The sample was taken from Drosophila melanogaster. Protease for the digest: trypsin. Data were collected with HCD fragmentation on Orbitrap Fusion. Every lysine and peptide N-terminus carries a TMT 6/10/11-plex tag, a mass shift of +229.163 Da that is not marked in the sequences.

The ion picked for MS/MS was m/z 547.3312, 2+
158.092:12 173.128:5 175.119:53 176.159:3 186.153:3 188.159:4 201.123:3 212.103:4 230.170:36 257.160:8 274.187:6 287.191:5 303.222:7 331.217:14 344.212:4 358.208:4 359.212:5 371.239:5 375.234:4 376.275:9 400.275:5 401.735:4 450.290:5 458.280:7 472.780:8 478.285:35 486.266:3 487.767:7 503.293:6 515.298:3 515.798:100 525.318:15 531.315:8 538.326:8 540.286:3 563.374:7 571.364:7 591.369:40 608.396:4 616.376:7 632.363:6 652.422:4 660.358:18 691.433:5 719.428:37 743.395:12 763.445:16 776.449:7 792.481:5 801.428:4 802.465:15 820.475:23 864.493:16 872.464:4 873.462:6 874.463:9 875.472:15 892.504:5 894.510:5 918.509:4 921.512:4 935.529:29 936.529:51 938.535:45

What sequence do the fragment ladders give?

The precursor has m/z 547.3312 and charge 2+, which gives a neutral mass of 1092.648 Da.

y series, read from the C-terminus, beginning at water plus a proton (19.018):
y1 175.119: +156.101 = R
y2 274.187: +99.068 = V
y3 375.234: +101.047 = T
y4 503.293: +128.059 = Q
y5 616.376: +113.083 = L/I
y6 763.445: +147.069 = F
What remains between the final y ion and the whole peptide (MH+)? 330.21 = T with the terminal +229.16

b-ion series, N-terminus onward, starting at 1.007 (a proton):
b1 331.217: +330.210 = T with the terminal +229.16
b2 478.285: +147.068 = F
b3 591.369: +113.084 = L/I
b4 719.428: +128.059 = Q
b5 820.475: +101.047 = T
From the final b ion to the full peptide (MH+, water subtracted): 255.17 = possibly R + V (order not shown)

TFIQTVR, calculated mass 1092.649 Da, is the peptide that was matched. The masses do not tell L from I, so that choice is not read from the ladders.

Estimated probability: 0.99
Annotation: y1-NH3 = 158.092, y1 = 175.119, cleaved tag = 230.170, y2-NH3 = 257.160, y2 = 274.187, a1 = 303.222, b1 = 331.217, y3-NH3 = 358.208, y3 = 375.234, a2 = 450.290, b2 = 478.285, y4-NH3 = 486.266, y4 = 503.293, precursor-H2O^2 = 538.326, a3 = 563.374, b3 = 591.369, y5 = 616.376, a4 = 691.433, b4 = 719.428, y6 = 763.445, a5 = 792.481, b5-H2O = 802.465, b5 = 820.475